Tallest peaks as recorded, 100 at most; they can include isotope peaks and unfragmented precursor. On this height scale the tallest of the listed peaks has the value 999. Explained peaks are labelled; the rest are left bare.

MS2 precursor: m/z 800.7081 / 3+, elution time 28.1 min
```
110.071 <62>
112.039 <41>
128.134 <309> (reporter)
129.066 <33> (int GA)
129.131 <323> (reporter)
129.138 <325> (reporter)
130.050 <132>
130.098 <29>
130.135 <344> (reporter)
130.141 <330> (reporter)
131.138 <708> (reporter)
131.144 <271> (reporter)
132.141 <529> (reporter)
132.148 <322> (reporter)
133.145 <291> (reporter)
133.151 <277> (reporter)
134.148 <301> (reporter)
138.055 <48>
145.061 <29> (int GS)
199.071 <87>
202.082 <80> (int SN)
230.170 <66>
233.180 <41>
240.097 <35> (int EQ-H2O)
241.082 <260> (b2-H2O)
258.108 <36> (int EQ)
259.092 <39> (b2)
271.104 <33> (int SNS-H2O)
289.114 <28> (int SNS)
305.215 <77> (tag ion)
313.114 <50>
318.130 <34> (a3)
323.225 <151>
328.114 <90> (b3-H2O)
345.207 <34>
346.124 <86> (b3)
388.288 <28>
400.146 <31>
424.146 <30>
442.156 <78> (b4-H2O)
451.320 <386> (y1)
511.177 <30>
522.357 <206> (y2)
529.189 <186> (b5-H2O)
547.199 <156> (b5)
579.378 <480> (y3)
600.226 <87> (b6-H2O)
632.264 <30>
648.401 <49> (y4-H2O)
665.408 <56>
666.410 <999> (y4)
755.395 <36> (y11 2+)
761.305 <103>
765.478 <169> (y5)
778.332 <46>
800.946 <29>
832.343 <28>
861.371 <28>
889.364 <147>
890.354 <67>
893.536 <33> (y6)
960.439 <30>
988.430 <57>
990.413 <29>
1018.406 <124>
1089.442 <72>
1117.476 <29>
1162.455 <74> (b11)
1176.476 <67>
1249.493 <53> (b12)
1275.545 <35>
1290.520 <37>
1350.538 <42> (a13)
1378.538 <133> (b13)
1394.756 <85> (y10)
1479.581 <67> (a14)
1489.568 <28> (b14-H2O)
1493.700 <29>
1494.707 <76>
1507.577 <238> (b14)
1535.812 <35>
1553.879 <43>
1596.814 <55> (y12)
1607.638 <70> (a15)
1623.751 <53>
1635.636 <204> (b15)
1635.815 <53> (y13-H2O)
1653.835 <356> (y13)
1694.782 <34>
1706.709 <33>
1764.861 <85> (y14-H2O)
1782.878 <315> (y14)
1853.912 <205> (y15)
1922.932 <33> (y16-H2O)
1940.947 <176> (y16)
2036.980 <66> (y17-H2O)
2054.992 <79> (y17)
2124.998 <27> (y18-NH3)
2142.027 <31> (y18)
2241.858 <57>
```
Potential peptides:
1) [Acetyl]-SESNSAEGSDRSEEQVSGAK[TMTpro] (confidence 0.99)
PTMs: acetylation on the N-terminus and a TMTpro tag on K20
Formula: C88[13C]7H155N27[15N]2O43
Calculated mass: 2399.1009 Da
Precursor mass error: +0.6 ppm
Share of listed intensity explained: 82%
Bonds covered: 18 of 19
Taxon: Rattus norvegicus
Order not fixed by the main ion series: S1-E2

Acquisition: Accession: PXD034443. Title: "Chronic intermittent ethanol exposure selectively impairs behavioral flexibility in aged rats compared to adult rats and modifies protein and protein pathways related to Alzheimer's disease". Species of origin: Rattus norvegicus. The sample: material: hippocampus; time: aged (70 weeks old at start); tmt mix: ethanol gavage and water gavage rats; fraction: 21. Proteins were proteolysed with trypsin. MS instrument: Q Exactive HF.